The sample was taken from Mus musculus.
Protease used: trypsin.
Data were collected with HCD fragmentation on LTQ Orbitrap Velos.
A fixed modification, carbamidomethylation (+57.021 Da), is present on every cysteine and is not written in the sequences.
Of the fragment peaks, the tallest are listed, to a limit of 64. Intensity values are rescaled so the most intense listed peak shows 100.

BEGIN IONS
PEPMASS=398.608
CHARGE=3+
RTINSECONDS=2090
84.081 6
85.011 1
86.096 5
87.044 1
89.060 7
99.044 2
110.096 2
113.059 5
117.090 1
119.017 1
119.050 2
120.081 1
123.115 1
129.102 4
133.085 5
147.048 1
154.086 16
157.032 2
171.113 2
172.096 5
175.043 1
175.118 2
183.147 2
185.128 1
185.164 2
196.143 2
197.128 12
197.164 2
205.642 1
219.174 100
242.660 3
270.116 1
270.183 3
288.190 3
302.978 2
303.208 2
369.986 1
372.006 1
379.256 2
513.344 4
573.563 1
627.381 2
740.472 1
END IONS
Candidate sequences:
* KLLVLNPIKR (confidence 90%)
Mods: none
Theoretical neutral mass: 1192.8020 Da
Taxon: Mus musculus
Measured neutral mass: 1192.802 Da
Peaks accounted for:
immonium L/I	86.096
y_1	175.118
y_2	303.208
y_4	513.344
y_5	627.381
y_6	740.472